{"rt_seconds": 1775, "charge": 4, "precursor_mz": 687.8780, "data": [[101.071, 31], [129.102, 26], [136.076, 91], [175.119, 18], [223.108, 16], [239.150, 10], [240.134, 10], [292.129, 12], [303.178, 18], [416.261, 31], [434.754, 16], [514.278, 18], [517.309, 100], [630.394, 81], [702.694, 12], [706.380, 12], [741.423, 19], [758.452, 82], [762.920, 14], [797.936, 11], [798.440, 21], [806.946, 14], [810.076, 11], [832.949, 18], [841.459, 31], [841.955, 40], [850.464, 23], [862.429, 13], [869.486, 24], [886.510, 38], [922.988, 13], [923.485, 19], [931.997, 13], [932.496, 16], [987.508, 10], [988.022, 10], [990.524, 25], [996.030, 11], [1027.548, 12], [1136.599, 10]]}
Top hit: QKEQELKKLDSTLASYQQLTLQR
Match probability: 0.90
Chemical formula: C119H202N34O40
Calculated mass: 2747.4818 Da
Precursor error: +0.4 ppm
From protein: Cell division protein FtsA (Amuc_1101, B2UR42)
Location: 407-429
Protein's organism: Akkermansia muciniphila
What each peak is:
a(1)	101.071
immonium Y	136.076
y(1)	175.119
b(2)-H2O	239.150
b(2)-NH3	240.134
internal YQ	292.129
y(2)	303.178
y(3)	416.261
y(7)-H2O 2+	434.754
y(4)	517.309
y(5)	630.394
b(12)-NH3 2+	706.380
y(6)-NH3	741.423
y(6)	758.452
b(13)-NH3 2+	762.920
b(14)-H2O 2+	797.936
b(14)-NH3 2+	798.440
b(14) 2+	806.946
b(15)-H2O 2+	841.459
b(15)-NH3 2+	841.955
b(15) 2+	850.464
y(7)-NH3	869.486
y(7)	886.510
b(16)-H2O 2+	922.988
b(16)-NH3 2+	923.485
b(16) 2+	931.997
b(16) 2+ M+1	932.496
b(17)-NH3 2+	987.508
b(17) 2+	996.030
y(9)	1136.599

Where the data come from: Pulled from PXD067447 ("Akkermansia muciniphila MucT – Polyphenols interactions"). Taxonomy: Akkermansia muciniphila ATCC BAA-835. The digestion used trypsin. The spectra come from Orbitrap Exploris 480, and fragmentation was by HCD.